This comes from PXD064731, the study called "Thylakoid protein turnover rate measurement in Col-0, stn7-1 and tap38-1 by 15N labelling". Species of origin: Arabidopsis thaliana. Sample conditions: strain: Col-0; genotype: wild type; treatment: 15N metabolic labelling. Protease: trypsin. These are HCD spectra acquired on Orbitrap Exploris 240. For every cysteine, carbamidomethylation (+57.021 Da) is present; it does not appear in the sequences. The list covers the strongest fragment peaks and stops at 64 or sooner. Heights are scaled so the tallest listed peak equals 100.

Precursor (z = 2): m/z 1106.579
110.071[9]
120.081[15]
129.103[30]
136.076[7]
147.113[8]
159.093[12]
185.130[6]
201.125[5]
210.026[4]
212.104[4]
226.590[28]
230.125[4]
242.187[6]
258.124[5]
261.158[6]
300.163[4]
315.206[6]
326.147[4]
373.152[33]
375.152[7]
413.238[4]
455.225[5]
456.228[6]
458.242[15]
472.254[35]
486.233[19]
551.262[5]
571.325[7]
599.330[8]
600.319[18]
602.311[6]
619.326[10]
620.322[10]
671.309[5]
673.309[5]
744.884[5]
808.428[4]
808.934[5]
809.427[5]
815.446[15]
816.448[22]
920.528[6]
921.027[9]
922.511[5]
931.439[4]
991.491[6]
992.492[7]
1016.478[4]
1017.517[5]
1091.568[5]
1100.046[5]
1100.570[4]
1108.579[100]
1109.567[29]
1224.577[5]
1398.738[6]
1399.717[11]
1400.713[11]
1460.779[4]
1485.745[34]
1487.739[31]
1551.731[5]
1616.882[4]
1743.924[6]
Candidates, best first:
1. WADIIKPGSVNTDPVFPNNK (prob. 0.99)
Formula: C101H154N26O30
Theoretical neutral mass: 2211.1324 Da
Explained intensity: 36%
Order not fixed by the main ion series: W1-A2, P7-D13, P14-V15, P17-N18
Peak annotations:
110.071[9] <?>
120.081[15] <F immonium>
129.103[30] <y1-18>
136.076[7] <?>
147.113[8] <y1>
159.093[12] <W immonium>
185.130[6] <?>
201.125[5] <?>
210.026[4] <?>
212.104[4] <?>
226.590[28] <?>
230.125[4] <a2>
242.187[6] <?>
258.124[5] <b2>
261.158[6] <y2>
300.163[4] <?>
315.206[6] <?>
326.147[4] <int. PNN>
373.152[33] <b3>
375.152[7] <?>
413.238[4] <?>
455.225[5] <y4-17>
456.228[6] <?>
458.242[15] <a4>
472.254[35] <y4>
486.233[19] <b4>
551.262[5] <?>
571.325[7] <a5>
599.330[8] <b5>
600.319[18] <?>
602.311[6] <?>
619.326[10] <y5>
620.322[10] <?>
671.309[5] <?>
673.309[5] <?>
744.884[5] <?>
808.428[4] <?>
808.934[5] <?>
809.427[5] <?>
815.446[15] <y7>
816.448[22] <?>
920.528[6] <?>
921.027[9] <?>
922.511[5] <?>
931.439[4] <?>
991.491[6] <?>
992.492[7] <?>
1016.478[4] <?>
1017.517[5] <?>
1091.568[5] <?>
1100.046[5] <?>
1100.570[4] <?>
1108.579[100] <?>
1109.567[29] <?>
1224.577[5] <?>
1398.738[6] <?>
1399.717[11] <?>
1400.713[11] <?>
1460.779[4] <?>
1485.745[34] <y14>
1487.739[31] <?>
1551.731[5] <?>
1616.882[4] <?>
1743.924[6] <?>